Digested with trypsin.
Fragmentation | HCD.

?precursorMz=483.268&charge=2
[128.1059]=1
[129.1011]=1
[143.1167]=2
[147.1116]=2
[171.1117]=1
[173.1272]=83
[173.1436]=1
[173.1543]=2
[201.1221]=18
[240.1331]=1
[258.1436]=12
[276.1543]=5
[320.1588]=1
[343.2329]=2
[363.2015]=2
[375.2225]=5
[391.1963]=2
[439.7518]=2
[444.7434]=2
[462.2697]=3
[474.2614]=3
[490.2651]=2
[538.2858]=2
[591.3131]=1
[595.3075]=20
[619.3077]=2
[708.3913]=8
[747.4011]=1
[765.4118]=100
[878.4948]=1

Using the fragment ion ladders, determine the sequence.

Precursor neutral mass is 964.521 Da (m/z 483.268, charge state 2+).

y ladder, starting at 19.018 for water plus a proton, read from the C-terminus:
y1 147.1116: +128.0938 = K
y2 276.1543: +129.0427 = E
y3 375.2225: +99.0682 = V
y4 538.2858: +163.0633 = Y
y5 595.3075: +57.0217 = G
y6 708.3913: +113.0838 = L/I
y7 765.4118: +57.0205 = G
y8 878.4948: +113.0830 = L/I
From the final y ion to the full peptide (MH+): 87.03 = S

From a start of one proton (1.007), the b ions read from the N-terminal end:
b2 201.1221: +200.1148 = a gap, perhaps L/I + S, or T + V
b3 258.1436: +57.0215 = G
b 591.3131: +333.1695 = an unresolved gap
(MH+ - H2O) less the final b ion: 356.21 = an unresolved gap

The peptide assignment is SLGLGYVEK, for which the calculated mass is 964.523 Da. The mass differences alone cannot distinguish L from I.

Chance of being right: 99%
Peaks accounted for: 129.1011 y_1-H2O, 143.1167 int LG-CO, 147.1116 y_1, 171.1117 int LG, 173.1272 a_2, 201.1221 b_2, 240.1331 b_3-H2O, 258.1436 b_3, 276.1543 y_2, 320.1588 int GYV, 375.2225 y_3, 391.1963 int GLGY, 439.7518 y_8++, 474.2614 parent-H2O++, 538.2858 y_4, 591.3131 b_6, 595.3075 y_5, 708.3913 y_6, 747.4011 y_7-H2O, 765.4118 y_7, 878.4948 y_8